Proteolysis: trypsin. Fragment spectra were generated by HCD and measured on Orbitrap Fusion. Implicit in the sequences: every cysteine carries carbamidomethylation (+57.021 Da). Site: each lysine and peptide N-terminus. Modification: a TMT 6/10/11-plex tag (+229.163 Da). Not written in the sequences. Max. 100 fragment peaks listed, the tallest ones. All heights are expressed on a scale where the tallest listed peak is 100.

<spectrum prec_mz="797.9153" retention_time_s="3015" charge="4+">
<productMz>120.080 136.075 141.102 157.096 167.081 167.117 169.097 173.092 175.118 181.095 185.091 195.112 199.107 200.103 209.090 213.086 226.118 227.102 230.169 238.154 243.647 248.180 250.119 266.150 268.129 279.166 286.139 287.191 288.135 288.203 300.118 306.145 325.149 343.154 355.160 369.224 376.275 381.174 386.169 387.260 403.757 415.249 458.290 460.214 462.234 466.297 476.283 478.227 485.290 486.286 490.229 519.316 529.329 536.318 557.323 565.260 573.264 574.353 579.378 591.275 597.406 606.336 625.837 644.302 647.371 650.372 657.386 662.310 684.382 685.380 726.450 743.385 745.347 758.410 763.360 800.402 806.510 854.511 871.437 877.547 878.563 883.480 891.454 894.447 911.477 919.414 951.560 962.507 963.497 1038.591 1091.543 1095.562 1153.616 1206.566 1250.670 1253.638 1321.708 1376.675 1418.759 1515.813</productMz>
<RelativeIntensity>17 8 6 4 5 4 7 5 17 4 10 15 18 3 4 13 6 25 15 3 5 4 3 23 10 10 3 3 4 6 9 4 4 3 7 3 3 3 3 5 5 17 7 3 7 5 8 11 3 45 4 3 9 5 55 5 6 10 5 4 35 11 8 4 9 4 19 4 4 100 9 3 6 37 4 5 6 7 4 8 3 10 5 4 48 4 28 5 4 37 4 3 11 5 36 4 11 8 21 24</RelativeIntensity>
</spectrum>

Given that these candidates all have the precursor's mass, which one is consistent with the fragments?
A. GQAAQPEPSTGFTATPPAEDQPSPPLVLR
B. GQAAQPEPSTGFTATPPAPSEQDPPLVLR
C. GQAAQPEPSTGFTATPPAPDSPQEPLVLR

Answer: C, GQAAQPEPSTGFTATPPAPDSPQEPLVLR. The number of matched b and y ions is 18 for A, 18 for B and 23 for C.

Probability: 99%
Peak labels:
175.118 → y1 +R
288.203 → y2 +L
597.406 → y5 +PLV
726.450 → y6 +E
854.511 → y7 +Q
951.560 → y8 +P
476.283 → y8++
1038.591 → y9 +S
1153.616 → y10 +D
1250.670 → y11 +P
625.837 → y11++
1321.708 → y12 +A
1418.759 → y13 +P
1515.813 → y14 +P
758.410 → y14++
287.191 → b1 +G
415.249 → b2 +Q
486.286 → b3 +A
557.323 → b4 +A
685.380 → b5 +Q
911.477 → b7 +PE
1095.562 → b9 +PS
1253.638 → b11 +TG
894.447 → b7-NH3
458.290 → a3
529.329 → a4
657.386 → a5
883.480 → a7
141.102 → internal PA-CO
157.096 → internal PS-CO
167.081 → internal PS-H2O
167.117 → internal PP-CO
169.097 → internal PA
173.092 → internal TA
181.095 → internal TP-H2O
185.091 → internal PS
195.112 → internal PP
199.107 → internal TP
200.103 → internal QA
209.090 → internal PE-H2O
213.086 → internal PD
226.118 → internal QP
227.102 → internal PE
266.150 → internal PPA
268.129 → internal PST-H2O
286.139 → internal PST
288.135 → internal TGF-H2O
300.118 → internal PDS
306.145 → internal TGF
355.160 → internal QPE
381.174 → internal PAPD
478.227 → internal PPAPD
490.229 → internal PSTGF
565.260 → internal PPAPDS
591.275 → internal PSTGFT
120.080 → immonium F
230.169 → cleaved tag